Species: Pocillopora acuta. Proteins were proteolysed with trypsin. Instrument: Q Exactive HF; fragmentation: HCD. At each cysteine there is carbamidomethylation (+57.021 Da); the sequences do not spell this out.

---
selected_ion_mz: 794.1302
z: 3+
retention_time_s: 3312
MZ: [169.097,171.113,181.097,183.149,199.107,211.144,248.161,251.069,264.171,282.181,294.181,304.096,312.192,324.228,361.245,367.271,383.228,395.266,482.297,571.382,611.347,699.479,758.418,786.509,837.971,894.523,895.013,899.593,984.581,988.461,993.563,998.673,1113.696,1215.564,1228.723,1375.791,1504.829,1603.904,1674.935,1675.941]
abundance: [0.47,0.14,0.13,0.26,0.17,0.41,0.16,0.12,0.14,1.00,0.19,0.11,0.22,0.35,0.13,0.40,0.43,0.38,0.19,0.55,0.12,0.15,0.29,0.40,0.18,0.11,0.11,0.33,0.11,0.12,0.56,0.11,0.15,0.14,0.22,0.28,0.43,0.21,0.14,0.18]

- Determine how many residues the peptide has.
  22 residues.

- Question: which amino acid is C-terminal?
  Lysine, symbol K.

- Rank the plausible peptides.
  APLLPTIAVEFDDVISKPILTK
Confidence: 99%

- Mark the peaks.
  {"282.181": "b3", "993.563": "y18^2", "571.382": "y5", "169.097": "b2", "383.228": "internal PTIA", "1504.829": "y13", "211.144": "internal PL", "786.509": "y7", "367.271": "a4", "395.266": "b4", "324.228": "internal PLL", "899.593": "y8", "1375.791": "y12", "183.149": "internal PL-CO", "1228.723": "y11", "312.192": "internal LPT", "1603.904": "y14", "482.297": "internal PTIAV", "294.181": "internal LPT-H2O", "1675.941": "y15 isotope", "837.971": "y15^2", "199.107": "internal PT", "248.161": "y2", "699.479": "y6", "1113.696": "y10", "264.171": "b3-H2O", "1674.935": "y15", "171.113": "internal AV", "181.097": "internal PT-H2O", "361.245": "y3"}

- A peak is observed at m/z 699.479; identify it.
  m/z 699.479 corresponds to y6, i.e. the last 6 residues (KPILTK), charge 1+.